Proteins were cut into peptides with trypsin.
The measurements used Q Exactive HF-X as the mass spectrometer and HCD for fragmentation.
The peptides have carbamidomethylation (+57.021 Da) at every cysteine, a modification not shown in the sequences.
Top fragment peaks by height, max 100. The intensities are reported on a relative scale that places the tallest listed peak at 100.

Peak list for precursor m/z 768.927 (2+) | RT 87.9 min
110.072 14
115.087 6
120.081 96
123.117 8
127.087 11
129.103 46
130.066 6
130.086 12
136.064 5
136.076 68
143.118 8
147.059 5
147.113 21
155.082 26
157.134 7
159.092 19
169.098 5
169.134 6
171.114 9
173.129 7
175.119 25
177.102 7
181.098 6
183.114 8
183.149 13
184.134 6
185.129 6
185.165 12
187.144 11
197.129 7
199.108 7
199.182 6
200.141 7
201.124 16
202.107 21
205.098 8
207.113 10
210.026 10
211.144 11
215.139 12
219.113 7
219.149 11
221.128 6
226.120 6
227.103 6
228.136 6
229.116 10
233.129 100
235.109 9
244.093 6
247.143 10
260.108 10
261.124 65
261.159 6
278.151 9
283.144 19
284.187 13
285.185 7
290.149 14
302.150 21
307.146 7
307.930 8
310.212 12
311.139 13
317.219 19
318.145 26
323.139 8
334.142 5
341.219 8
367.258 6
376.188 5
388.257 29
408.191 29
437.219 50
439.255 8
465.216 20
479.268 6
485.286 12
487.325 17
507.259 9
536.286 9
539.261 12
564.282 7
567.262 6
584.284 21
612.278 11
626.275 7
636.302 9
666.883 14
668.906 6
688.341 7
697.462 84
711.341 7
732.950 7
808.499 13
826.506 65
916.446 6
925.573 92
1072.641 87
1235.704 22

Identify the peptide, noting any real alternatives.
FGPYFVEPIVAGLK (0.99)

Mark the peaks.
imm. F 120.081, GP-CO internal 127.087, y1-H2O 129.103, y1-NH3 130.086, imm. Y 136.076, VA-CO internal 143.118, y1 147.113, GP internal 155.082, VA internal 171.114, a2 177.102, PI-CO internal 183.149, EP-CO internal 199.108, VE-CO internal 201.124, b2 205.098, PI internal 211.144, FV-CO internal 219.149, EP internal 227.103, VAG internal 228.136, VE internal 229.116, PY-CO internal 233.129, FV internal 247.143, PY internal 261.124, YF-CO internal 283.144, b3 302.150, PIV internal 310.212, YF internal 311.139, y3 317.219, GPY internal 318.145, IVAG internal 341.219, FVE internal 376.188, y4 388.257, PYF internal 408.191, a4 437.219, VEPI internal 439.255, b4 465.216, y5 487.325, PYFV internal 507.259, a5 584.284, b5 612.278, PYFVE internal 636.302, y12 2+ 666.883, y7 697.462, y8-H2O 808.499, y8 826.506, y9 925.573, y10 1072.641, y11 1235.704

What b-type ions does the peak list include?
b2, b3, b4 and b5.